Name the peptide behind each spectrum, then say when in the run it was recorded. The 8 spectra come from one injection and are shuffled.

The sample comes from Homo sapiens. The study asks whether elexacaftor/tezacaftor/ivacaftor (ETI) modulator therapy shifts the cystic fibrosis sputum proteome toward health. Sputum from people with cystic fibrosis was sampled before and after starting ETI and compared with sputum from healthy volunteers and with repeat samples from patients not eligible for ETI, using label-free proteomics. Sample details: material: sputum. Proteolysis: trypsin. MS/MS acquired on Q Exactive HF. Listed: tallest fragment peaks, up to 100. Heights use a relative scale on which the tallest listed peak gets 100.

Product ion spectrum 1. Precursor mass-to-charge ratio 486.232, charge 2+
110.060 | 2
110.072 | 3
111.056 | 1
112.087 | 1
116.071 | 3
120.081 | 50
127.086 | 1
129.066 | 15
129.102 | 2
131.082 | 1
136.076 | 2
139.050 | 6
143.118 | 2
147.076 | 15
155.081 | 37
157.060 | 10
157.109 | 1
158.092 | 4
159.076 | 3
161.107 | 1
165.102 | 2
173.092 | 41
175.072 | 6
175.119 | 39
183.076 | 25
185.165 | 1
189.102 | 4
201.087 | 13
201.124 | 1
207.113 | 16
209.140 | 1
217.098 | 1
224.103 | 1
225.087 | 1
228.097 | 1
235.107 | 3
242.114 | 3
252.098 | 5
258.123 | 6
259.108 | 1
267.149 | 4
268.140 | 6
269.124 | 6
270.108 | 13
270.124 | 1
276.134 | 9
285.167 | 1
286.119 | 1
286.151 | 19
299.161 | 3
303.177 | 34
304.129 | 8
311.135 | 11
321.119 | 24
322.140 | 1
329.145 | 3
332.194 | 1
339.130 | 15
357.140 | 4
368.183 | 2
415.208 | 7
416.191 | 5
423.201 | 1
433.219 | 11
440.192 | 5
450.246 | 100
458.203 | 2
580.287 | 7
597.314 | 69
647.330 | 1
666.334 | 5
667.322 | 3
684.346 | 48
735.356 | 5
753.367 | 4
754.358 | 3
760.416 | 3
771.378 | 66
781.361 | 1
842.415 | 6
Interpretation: EASSFFQR [99%]
Identified fragments: 450.246 is y3, 597.314 is y4, 771.378 is y6, 120.081 is F immonium, 684.346 is y5, 173.092 is a2, 175.119 is y1, 303.177 is y2, 183.076 is b2-H2O, 286.151 is y2-NH3, 207.113 is int(SF-CO), 147.076 is int(SS-CO), 201.087 is b2, 270.108 is b3-H2O, 433.219 is y3-NH3, 157.060 is int(SS-H2O), 276.134 is int(FQ), 304.129 is int(SSF-H2O), 580.287 is y4-NH3, 842.415 is y7, 175.072 is int(SS), 666.334 is y5-H2O, 158.092 is y1-NH3, 357.140 is b4-H2O, 753.367 is y6-H2O, 667.322 is y5-NH3, 299.161 is y4^2, 235.107 is int(SF), 754.358 is y6-NH3, 159.076 is int(AS), 322.140 is int(SSF), 131.082 is int(AS-CO), 285.167 is y2-H2O, 112.087 is R-NH3 immonium, 157.109 is y1-H2O, 423.201 is int(FFQ), 217.098 is int(SF-H2O)
Elution time: 21.1 minutes

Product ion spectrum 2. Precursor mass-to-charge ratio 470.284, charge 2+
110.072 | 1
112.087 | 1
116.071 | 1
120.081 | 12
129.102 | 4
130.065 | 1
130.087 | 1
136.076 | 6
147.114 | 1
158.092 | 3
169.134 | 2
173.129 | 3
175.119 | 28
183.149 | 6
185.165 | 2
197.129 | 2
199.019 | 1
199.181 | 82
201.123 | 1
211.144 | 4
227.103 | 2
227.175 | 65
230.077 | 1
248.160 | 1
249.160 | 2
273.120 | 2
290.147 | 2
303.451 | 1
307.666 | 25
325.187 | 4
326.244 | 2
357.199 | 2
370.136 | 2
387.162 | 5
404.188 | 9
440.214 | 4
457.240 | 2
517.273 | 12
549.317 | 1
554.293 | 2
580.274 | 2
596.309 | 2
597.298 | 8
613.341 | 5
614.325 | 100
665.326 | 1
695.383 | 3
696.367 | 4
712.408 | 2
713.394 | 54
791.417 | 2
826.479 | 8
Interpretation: IIVPLNN(deam)R [99%]
Identified fragments: 614.325 is y5, 199.181 is a2, 227.175 is b2, 713.394 is y6, 175.119 is y1, 307.666 is y5^2, 517.273 is y4, 404.188 is y3, 597.298 is y5-NH3, 826.479 is y7, 183.149 is int(PL-CO), 387.162 is y3-NH3, 211.144 is int(PL), 696.367 is y6-NH3, 325.187 is int(PLN), 440.214 is int(PLNN(deam)), 158.092 is y1-NH3, 357.199 is y6^2, 197.129 is int(VP), 273.120 is y2-NH3, 326.244 is b3, 290.147 is y2, 169.134 is int(VP-CO), 112.087 is R-NH3 immonium, 230.077 is int(NN(deam))
Elution time: 22.3 minutes

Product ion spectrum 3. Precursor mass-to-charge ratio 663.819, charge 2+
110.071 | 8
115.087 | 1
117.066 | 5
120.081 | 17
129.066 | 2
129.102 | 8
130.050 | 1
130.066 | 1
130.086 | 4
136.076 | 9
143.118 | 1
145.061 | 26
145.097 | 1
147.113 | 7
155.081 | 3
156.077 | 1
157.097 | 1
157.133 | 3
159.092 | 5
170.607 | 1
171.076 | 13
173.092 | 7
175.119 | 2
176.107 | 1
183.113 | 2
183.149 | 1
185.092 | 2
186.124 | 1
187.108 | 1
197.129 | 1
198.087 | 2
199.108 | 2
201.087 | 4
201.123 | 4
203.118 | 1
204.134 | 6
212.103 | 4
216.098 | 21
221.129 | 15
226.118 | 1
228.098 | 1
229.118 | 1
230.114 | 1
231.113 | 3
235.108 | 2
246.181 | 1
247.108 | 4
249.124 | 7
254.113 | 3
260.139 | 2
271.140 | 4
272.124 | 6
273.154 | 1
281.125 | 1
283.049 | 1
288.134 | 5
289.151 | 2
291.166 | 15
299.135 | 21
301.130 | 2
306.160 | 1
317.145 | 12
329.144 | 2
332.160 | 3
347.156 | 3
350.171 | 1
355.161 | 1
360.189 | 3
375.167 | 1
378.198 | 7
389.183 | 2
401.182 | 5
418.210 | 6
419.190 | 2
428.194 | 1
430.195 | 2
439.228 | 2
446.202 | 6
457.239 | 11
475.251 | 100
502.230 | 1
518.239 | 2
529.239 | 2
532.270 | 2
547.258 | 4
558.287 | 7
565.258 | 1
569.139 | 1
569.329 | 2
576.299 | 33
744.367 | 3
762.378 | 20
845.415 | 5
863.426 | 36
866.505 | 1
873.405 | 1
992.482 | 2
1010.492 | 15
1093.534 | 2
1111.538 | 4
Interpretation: SGATFTWTPSSGK [99%]
Identified fragments: 475.251 is y5, 863.426 is y8, 576.299 is y6, 145.061 is b2, 216.098 is b3, 299.135 is b4-H2O, 762.378 is y7, 120.081 is F immonium, 1010.492 is y9, 221.129 is int(TF-CO), 291.166 is y3, 317.145 is b4, 457.239 is y5-H2O, 129.102 is y1-H2O, 249.124 is int(TF), 378.198 is y4, 147.113 is y1, 173.092 is int(AT), 558.287 is y6-H2O, 204.134 is y2, 446.202 is b5-H2O, 272.124 is int(PSS), 117.066 is a2, 288.134 is int(TW), 845.415 is y8-H2O, 159.092 is W immonium, 1111.538 is y10, 130.086 is y1-NH3, 212.103 is int(GAT-H2O), 155.081 is int(AT-H2O), 254.113 is int(PSS-H2O), 744.367 is y7-H2O, 231.113 is int(TF-H2O), 360.189 is y4-H2O, 332.160 is int(TFT-H2O), 199.108 is int(TP), 389.183 is int(TWT), 129.066 is int(GA), 198.087 is b3-H2O, 185.092 is int(PS), 992.482 is y9-H2O, 260.139 is int(TW-CO), 1093.534 is y10-H2O, 289.151 is a4, 329.144 is int(PSSG), 157.097 is int(PS-CO), 273.154 is y3-H2O, 187.108 is y2-NH3, 230.114 is int(GAT), 350.171 is int(TFT), 145.097 is int(AT-CO), 565.258 is b6, 186.124 is y2-H2O
Elution time: 22.8 minutes

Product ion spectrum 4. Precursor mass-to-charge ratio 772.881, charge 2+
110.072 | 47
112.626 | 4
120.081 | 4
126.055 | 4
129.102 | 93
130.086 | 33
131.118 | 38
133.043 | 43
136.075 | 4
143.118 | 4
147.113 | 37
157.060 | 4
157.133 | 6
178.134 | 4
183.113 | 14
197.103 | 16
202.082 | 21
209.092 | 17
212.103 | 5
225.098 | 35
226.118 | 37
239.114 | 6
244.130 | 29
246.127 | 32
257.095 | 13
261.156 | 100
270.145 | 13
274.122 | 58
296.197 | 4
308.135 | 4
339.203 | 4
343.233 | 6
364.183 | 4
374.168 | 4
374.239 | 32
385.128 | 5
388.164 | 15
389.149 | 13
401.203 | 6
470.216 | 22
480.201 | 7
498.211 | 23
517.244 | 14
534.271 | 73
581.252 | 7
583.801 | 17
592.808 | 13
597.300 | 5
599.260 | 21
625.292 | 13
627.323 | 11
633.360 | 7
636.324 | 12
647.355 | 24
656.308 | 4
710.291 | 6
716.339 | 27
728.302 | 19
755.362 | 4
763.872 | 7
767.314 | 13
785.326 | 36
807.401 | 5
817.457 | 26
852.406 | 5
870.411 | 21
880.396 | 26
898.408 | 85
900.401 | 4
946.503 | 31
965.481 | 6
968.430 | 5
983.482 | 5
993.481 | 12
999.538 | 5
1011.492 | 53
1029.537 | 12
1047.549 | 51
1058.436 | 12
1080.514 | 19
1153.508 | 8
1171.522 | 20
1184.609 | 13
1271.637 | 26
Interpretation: IC(cam)SHTEGLIC(cam)LNK [99%]
Identified fragments: 261.156 is y2, 129.102 is y1-H2O, 898.408 is b8, 534.271 is y4, 274.122 is b2, 1011.492 is b9, 1047.549 is y9, 110.072 is H immonium, 133.043 is C(cam) immonium, 147.113 is y1, 785.326 is b7, 225.098 is int(SH), 130.086 is y1-NH3, 374.239 is y3, 246.127 is a2, 946.503 is y8, 244.130 is y2-NH3, 716.339 is y12^2, 1271.637 is y11, 817.457 is y7, 880.396 is b8-H2O, 647.355 is y5, 498.211 is b4, 470.216 is a4, 599.260 is b5, 870.411 is a8, 1171.522 is b10, 728.302 is b6, 583.801 is y10-H2O^2, 197.103 is int(SH-CO), 388.164 is int(C(cam)LN), 517.244 is y4-NH3, 767.314 is b7-H2O, 592.808 is y10^2, 1184.609 is y10, 636.324 is y11^2, 1029.537 is y9-H2O, 993.481 is b9-H2O, 627.323 is y11-H2O^2, 1153.508 is b10-H2O, 480.201 is b4-H2O, 581.252 is b5-H2O, 763.872 is parent-H2O^2, 239.114 is int(HT), 710.291 is b6-H2O, 401.203 is int(TEGL), 385.128 is int(C(cam)SH)
Elution time: 20.4 minutes

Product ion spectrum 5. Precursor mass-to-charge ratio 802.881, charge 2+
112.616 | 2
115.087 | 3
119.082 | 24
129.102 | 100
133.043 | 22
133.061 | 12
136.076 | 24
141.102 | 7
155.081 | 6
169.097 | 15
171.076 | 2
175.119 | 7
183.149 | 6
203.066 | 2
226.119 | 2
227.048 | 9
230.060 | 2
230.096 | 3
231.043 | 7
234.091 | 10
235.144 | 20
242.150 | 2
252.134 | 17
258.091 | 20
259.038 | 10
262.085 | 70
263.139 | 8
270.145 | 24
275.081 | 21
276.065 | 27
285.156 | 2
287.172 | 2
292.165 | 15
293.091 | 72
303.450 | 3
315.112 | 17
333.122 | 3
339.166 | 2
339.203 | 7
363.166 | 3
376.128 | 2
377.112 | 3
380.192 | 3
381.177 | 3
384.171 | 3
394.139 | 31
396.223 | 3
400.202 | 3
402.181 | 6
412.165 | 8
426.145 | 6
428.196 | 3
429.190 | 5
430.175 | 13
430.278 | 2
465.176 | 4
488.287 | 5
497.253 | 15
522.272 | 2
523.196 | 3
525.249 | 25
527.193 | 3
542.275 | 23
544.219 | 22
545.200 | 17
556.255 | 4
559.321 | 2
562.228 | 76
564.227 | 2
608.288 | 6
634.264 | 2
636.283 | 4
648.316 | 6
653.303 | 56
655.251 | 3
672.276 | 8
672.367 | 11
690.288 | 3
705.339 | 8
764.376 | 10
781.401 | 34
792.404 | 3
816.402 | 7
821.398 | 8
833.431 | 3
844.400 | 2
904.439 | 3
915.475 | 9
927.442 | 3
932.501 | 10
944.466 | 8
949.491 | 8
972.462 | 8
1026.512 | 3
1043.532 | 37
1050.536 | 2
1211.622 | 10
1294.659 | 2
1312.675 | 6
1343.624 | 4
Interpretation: VYKPC(cam)GPIQPATC(cam)N [99%]
Identified fragments: 562.228 is y5, 293.091 is y2, 653.303 is int(PC(cam)GPIQ), 1043.532 is b9, 394.139 is y3, 276.065 is y2-NH3, 525.249 is int(PC(cam)GPI), 270.145 is int(PAT), 136.076 is Y immonium, 133.043 is C(cam) immonium, 544.219 is y5-H2O, 275.081 is y2-H2O, 235.144 is a2, 315.112 is int(PC(cam)G), 545.200 is y5-NH3, 252.134 is int(PAT-H2O), 430.175 is int(PATC(cam)), 133.061 is y1, 1211.622 is b11, 915.475 is b8, 672.276 is y6-H2O, 412.165 is int(PC(cam)GP), 263.139 is b2, 705.339 is b6, 339.203 is int(PIQ), 1312.675 is b12, 648.316 is b5, 488.287 is b4, 465.176 is y4, 396.223 is int(GPIQ), 690.288 is y6, 1026.512 is b9-NH3, 377.112 is y3-NH3, 333.122 is int(ATC(cam)), 428.196 is int(C(cam)GPI), 376.128 is y3-H2O, 522.272 is b9^2, 1294.659 is b12-H2O
Elution time: 19.8 minutes

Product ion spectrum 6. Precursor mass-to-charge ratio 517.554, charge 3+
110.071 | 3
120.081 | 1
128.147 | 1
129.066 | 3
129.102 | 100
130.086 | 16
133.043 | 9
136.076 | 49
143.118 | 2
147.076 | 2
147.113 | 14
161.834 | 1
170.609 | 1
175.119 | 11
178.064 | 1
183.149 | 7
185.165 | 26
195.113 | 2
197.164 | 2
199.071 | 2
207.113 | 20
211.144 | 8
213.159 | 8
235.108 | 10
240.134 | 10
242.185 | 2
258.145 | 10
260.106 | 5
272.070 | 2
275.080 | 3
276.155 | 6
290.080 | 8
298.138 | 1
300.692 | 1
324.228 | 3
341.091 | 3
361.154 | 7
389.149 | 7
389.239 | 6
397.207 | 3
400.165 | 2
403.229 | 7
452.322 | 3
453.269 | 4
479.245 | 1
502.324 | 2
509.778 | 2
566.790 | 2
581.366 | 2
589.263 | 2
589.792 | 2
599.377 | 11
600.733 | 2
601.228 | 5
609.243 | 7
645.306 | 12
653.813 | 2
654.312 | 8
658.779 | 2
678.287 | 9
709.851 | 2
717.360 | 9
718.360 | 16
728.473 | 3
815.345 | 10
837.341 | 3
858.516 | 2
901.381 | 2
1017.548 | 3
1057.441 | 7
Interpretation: YAVC(cam)NQHC(cam)DIDR [99%]
Identified fragments: 136.076 is Y immonium, 207.113 is a2, 175.119 is y1, 815.345 is y6, 235.108 is b2, 133.043 is C(cam) immonium, 678.287 is y5, 403.229 is y3, 389.149 is int(C(cam)DI), 609.243 is y9^2, 1057.441 is y8, 110.071 is H immonium, 658.779 is y10^2, 600.733 is y9-NH3^2
Elution time: 16.5 minutes

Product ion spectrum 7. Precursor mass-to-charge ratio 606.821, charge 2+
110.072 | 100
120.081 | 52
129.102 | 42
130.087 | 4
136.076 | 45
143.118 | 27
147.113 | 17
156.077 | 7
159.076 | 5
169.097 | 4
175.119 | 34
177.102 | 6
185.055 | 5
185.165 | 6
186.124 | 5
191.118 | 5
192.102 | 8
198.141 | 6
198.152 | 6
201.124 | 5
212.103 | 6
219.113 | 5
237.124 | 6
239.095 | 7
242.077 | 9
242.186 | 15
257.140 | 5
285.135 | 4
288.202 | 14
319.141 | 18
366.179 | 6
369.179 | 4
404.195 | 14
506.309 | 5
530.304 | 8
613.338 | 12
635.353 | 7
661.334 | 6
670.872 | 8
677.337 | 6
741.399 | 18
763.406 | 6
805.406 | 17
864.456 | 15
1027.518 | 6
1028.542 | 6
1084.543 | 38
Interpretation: KGYTQQ(deam)LAFR [90%]; KGYTQ(deam)QLAFR [5%]
Too few site-determining ions to place the modification firmly.
Identified fragments, assuming the first: 120.081 is F immonium, 136.076 is Y immonium, 1084.543 is y9, 175.119 is y1, 864.456 is y7, 635.353 is y5, 763.406 is y6, 1027.518 is y8, 186.124 is b2, 506.309 is y4, 169.097 is b2-NH3
Elution time: 19.7 minutes

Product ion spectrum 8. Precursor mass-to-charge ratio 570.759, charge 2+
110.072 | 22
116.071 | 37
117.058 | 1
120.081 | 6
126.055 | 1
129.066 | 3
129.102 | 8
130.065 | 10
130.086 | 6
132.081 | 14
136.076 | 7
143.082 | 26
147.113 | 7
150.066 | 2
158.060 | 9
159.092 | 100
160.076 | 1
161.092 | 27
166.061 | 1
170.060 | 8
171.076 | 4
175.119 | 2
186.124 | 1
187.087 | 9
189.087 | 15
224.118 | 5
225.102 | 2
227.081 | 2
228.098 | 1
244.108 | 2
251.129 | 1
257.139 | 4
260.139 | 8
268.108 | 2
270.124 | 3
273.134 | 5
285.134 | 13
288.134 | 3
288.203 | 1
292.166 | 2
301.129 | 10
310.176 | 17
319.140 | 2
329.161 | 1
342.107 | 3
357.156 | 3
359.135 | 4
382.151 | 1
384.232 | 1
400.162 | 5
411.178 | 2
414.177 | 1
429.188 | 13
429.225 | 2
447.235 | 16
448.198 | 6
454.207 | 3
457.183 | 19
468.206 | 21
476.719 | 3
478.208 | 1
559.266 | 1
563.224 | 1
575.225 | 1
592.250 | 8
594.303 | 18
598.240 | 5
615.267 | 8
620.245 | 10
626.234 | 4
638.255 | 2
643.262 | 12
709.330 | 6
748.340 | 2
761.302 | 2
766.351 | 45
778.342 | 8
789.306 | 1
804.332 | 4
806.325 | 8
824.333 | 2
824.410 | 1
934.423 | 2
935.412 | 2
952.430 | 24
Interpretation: STWGDFHYK [99%]
Identified fragments: 159.092 is W immonium, 766.351 is y6, 161.092 is a2, 952.430 is y7, 110.072 is H immonium, 468.206 is y7-NH3^2, 457.183 is int(GDFH), 594.303 is y4, 310.176 is y2, 447.235 is y3, 189.087 is b2, 285.134 is int(FH), 301.129 is int(HY), 129.102 is y1-H2O, 260.139 is int(TW-CO), 147.113 is y1, 136.076 is Y immonium, 130.086 is y1-NH3, 709.330 is y5, 120.081 is F immonium, 448.198 is int(FHY), 400.162 is int(DFH), 273.134 is int(HY-CO), 359.135 is int(WGD), 257.139 is int(FH-CO), 171.076 is b2-H2O, 288.134 is int(TW), 270.124 is int(TW-H2O), 357.156 is b3-H2O, 476.719 is y7^2, 748.340 is y6-H2O, 292.166 is y2-H2O, 935.412 is y7-NH3, 934.423 is y7-H2O, 244.108 is int(WG), 429.225 is y3-H2O, 414.177 is b4-H2O, 563.224 is int(DFHY)
Elution time: 20.9 minutes